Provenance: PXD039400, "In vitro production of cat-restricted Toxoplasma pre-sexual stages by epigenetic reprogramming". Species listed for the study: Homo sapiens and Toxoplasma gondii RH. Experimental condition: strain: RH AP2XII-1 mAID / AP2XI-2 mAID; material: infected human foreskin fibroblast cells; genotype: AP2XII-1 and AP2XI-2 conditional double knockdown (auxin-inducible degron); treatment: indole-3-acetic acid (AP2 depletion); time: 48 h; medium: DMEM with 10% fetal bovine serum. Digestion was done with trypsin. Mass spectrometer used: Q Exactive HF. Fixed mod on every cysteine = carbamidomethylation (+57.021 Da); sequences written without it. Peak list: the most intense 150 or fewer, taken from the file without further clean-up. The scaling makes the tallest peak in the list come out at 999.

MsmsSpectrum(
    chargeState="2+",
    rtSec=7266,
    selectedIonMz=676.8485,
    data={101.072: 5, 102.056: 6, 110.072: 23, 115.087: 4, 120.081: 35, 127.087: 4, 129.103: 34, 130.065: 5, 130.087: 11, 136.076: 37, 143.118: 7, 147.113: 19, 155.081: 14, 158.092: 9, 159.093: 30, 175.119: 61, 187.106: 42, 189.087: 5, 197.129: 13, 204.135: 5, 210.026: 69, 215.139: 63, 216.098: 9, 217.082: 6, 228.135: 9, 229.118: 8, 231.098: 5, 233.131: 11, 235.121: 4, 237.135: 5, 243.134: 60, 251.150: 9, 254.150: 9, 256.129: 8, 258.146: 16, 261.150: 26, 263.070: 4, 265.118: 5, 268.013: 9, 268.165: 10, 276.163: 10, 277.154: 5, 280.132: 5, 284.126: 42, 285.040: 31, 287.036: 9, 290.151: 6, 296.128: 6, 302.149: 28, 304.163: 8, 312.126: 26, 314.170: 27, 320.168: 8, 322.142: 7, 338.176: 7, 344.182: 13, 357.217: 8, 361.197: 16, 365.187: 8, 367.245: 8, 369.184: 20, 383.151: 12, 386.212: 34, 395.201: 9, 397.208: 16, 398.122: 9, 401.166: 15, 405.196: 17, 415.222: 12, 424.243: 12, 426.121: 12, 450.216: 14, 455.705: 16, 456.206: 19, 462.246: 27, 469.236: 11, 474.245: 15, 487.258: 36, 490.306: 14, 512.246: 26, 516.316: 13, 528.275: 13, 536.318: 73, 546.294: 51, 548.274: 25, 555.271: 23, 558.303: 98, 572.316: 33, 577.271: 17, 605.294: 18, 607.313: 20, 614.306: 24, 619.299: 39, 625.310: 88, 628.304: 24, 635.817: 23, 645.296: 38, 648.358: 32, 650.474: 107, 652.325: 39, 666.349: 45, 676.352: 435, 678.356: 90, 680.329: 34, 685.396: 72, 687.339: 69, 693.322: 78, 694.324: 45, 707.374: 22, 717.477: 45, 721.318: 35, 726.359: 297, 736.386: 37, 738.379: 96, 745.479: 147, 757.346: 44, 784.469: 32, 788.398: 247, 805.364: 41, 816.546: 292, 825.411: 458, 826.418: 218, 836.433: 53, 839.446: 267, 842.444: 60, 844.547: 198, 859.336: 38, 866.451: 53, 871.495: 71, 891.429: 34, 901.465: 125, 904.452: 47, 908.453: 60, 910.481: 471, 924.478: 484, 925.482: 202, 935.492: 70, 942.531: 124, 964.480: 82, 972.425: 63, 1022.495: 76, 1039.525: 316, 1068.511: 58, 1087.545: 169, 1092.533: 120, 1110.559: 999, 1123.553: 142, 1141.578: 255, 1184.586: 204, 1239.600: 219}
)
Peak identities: y1 +R at 175.119; y2 +W at 361.197; y3 +T at 462.246; y4 +Y at 625.310; y5 +T at 726.359; y6 +L at 839.446; y7 +A at 910.481; y8 +E at 1039.525; y9 +A at 1110.559; y10 +E at 1239.600; b2 +IE at 243.134; b3 +A at 314.170; y1-NH3 at 158.092; y8-NH3 at 1022.495; a2 at 215.139; int(EAEA) at 401.166; int(EALT) at 415.222; imm E at 102.056; imm Y at 136.076; imm W at 159.093
Match: IEAEALTYTWR
Posterior probability: 0.99
Mods: none | Chemical formula: C62H93N15O19 | Bonds covered: 10 of 10 | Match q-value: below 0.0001 | Protein match: non-specific serine/threonine protein kinase (BN1205_008790, B9QHU8) | Species: Toxoplasma gondii | Precursor neutral mass: 1351.682 Da | Order not shown by the fragments: none
Probably mixed in: LPRPLPAVPGELTEATPNR, charge 3, m/z 676.72; its peaks: b3 at 367.245; y5 at 558.303; y6 at 687.339; b8 at 844.547; y10 at 1087.545; y11 at 1184.586